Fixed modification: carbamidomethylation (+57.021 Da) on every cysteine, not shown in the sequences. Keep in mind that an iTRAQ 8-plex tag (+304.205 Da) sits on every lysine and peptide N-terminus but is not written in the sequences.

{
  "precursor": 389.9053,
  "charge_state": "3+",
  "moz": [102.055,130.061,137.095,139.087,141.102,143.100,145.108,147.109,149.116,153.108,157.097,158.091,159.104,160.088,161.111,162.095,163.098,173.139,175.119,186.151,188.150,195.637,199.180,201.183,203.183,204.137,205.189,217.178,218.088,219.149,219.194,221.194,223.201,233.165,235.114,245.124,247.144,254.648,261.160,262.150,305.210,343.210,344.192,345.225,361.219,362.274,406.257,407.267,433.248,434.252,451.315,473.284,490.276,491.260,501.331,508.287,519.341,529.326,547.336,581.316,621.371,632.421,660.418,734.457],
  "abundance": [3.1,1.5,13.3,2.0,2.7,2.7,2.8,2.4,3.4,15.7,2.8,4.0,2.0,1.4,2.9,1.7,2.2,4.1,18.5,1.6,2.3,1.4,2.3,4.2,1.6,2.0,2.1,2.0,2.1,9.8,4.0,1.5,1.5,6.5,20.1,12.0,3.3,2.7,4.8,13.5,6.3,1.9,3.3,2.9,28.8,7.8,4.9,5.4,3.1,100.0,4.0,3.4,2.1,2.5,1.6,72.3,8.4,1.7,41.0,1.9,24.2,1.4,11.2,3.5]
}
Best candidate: EILFVSR
Match confidence: 0.99
Next best: none found
Formula: C47[13C]7H90N13[15N]O14
Calculated mass: 1166.6966 Da
Mass error: -2.2 ppm
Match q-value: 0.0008
Source protein: glucose-6-phosphate 1-epimerase (PTTT1_LOCUS30700, A0A8J9S988)
Residues: 36-42
Taxon: Phaeodactylum tricornutum
Order not fixed by the main ion series: none
Annotation: 102.055 [imm E]; 158.091 [y(1)-17]; 175.119 [y(1)]; 219.149 [int. FV-28]; 233.165 [int. LF-28]; 245.124 [y(2)-17]; 247.144 [int. FV]; 254.648 [y(4)^2]; 261.160 [int. LF]; 262.150 [y(2)]; 305.210 [whole tag]; 343.210 [y(3)-18]; 344.192 [y(3)-17]; 361.219 [y(3)]; 406.257 [a(1)]; 434.252 [b(1)]; 490.276 [y(4)-18]; 491.260 [y(4)-17]; 508.287 [y(4)]; 519.341 [a(2)]; 529.326 [b(2)-18]; 547.336 [b(2)]; 621.371 [y(5)]; 632.421 [a(3)]; 660.418 [b(3)]; 734.457 [y(6)]

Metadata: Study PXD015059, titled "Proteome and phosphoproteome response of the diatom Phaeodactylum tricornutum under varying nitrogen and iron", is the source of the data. The sample was obtained from Phaeodactylum tricornutum. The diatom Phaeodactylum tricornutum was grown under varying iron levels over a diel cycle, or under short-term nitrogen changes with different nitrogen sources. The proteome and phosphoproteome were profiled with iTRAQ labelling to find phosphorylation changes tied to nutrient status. Experimental condition: material: cells. Digestion enzyme: trypsin. MS used: LTQ Orbitrap Velos.